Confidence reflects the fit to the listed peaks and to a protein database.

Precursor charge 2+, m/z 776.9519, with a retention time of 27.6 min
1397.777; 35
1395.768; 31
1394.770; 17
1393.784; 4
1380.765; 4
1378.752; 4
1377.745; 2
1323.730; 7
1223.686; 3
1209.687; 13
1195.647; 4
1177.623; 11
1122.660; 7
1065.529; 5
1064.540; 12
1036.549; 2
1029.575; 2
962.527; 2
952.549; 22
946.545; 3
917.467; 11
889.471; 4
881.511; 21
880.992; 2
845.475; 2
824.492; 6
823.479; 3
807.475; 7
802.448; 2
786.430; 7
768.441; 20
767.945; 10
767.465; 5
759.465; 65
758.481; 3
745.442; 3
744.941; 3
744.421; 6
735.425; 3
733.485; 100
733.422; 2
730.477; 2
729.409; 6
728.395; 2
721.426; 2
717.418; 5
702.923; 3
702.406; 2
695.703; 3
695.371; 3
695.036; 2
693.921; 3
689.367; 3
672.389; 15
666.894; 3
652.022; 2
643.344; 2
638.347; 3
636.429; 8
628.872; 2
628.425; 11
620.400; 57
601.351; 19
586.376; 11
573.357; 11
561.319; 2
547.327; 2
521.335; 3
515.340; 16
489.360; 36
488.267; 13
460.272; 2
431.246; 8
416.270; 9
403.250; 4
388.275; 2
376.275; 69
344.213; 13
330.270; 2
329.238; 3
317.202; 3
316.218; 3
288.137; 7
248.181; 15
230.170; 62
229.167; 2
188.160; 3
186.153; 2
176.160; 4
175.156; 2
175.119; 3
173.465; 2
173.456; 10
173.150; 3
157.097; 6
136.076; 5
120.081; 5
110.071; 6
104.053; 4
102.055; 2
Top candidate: [TMT6plex]-NSGIAGGMFLK[TMT6plex] - high
Modified residues: a TMT 6/10/11-plex tag on the N-terminus and a TMT 6/10/11-plex tag on K11 | Theoretical neutral mass: 1551.8849 Da | Intensity explained: 44% | Bonds covered: 10 of 10 | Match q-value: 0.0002 | Protein match: EF-hand domain-containing family member C2 (EFHC2, Q5JST6) | Position in protein: 473-483 | Taxon: Homo sapiens | Measured neutral mass: 1551.889 Da
Fragment matches: 376.275 [y1]; 230.170 [whole tag]; 489.360 [y2]; 952.549 [y7]; 881.511 [y6]; 768.441 [precursor-NH3 2+]; 601.351 [b4]; 672.389 [b5]; 1209.687 [y10]; 344.213 [b1]; 488.267 [b3]; 1064.540 [b9]; 917.467 [b8]; 573.357 [a4]; 1177.623 [b10]; 767.945 [precursor-H2O 2+]; 636.429 [y3]; 431.246 [b2]; 786.430 [b7]; 1122.660 [y9]; 824.492 [y5]; 729.409 [b6]; 767.465 [y4]; 120.081 [Imm-F]; 104.053 [Imm-M]; 889.471 [a8]; 403.250 [a2]; 316.218 [a1]; 1036.549 [a9]; 460.272 [a3]

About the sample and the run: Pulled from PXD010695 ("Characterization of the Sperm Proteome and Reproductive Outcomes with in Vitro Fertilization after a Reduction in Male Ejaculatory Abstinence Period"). Sample organism: Homo sapiens. Sample details: material: sperm from semen; clinical group: normal. Proteolytic enzyme: trypsin. Spectra were recorded on Orbitrap Fusion using HCD fragmentation.